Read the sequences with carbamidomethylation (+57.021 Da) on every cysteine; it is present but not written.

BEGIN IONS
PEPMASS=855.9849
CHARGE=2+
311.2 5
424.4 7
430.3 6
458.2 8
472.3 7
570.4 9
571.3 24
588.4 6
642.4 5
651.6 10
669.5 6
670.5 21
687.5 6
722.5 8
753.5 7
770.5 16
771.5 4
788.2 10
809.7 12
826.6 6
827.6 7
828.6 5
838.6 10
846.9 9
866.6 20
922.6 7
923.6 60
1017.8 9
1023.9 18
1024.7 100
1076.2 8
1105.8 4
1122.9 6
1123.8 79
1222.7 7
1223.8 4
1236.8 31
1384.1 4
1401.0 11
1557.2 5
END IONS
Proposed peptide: VNGGFIVTGGSANLLGVK[Label:13C(6)15N(2)]
Estimated confidence: almost certain, 99%
Modified residues: a heavy SILAC label on K18; Formula: C70[13C]6H127N19[15N]2O23; Precursor mass error: -0.2 ppm; Explained intensity: 80%; Bonds covered: 11 of 17; Source protein: Cell division protein FtsA (ftsA, P63764); Neutral mass: 1709.955 Da
Peaks accounted for:
| m/z | ion |
|---|---|
| 424.4 | y4 |
| 458.2 | b5-NH3 |
| 570.4 | b6-H2O |
| 571.3 | b6-NH3 |
| 588.4 | b6 |
| 651.6 | y6 |
| 669.5 | b7-H2O |
| 670.5 | b7-NH3 |
| 687.5 | b7 |
| 722.5 | y7 |
| 770.5 | b8-H2O |
| 788.2 | b8 |
| 809.7 | y8 |
| 827.6 | b9-H2O |
| 846.9 | p-H2O 2+ |
| 866.6 | y9 |
| 923.6 | y10 |
| 1024.7 | y11 |
| 1105.8 | y12-H2O |
| 1123.8 | y12 |
| 1236.8 | y13 |
| 1384.1 | y14 |
| 1401.0 | b15 |

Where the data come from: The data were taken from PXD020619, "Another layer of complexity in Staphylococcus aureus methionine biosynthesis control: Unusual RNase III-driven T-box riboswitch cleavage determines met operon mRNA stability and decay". The sample derives from Staphylococcus aureus subsp. aureus str. Newman. Sample details: strain: Newman; material: cells; medium: chemically defined medium without methionine; treatment: methionine addition after methionine deprivation; dose: 10 mM methionine. Protease used: trypsin. MS2 resolution: low (0.5 m/z tolerance).